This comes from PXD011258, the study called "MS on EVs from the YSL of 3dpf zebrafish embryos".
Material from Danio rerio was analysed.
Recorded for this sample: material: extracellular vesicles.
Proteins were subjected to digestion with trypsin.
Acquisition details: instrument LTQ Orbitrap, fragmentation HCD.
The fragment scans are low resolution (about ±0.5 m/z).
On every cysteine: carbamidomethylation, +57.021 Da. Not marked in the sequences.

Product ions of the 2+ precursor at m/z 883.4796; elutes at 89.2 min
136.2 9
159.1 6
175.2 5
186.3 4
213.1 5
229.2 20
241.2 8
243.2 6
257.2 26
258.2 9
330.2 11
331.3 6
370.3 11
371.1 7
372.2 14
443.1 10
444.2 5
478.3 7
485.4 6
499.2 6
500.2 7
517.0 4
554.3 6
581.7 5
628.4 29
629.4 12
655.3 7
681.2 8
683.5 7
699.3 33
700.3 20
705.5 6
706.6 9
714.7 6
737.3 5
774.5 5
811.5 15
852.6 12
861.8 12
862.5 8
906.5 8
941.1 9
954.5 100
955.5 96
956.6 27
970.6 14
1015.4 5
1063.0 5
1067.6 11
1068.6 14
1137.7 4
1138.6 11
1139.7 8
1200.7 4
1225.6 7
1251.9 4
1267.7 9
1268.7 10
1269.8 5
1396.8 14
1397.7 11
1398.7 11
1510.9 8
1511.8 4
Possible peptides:
* [+42.0106]-TIIEEAIPMATGPKPR: 0.85
Chemical formula: C78H132N20O24S
Intensity explained: 43%
Measured neutral mass: 1764.945 Da
Stretches of unproven order: T1-I2, P8-A10, G12-P15
Interpreted peaks: 175.2 = y1, 229.2 = a2, 257.2 = b2, 370.3 = b3, 499.2 = b4, 554.3 = y5, 628.4 = b5, 629.4 = b5 13C, 655.3 = y6, 699.3 = b6, 700.3 = b6 13C, 954.5 = y9, 1067.6 = y10, 1138.6 = y11, 1139.7 = y11 13C, 1267.7 = y12, 1396.8 = y13, 1397.7 = y13 13C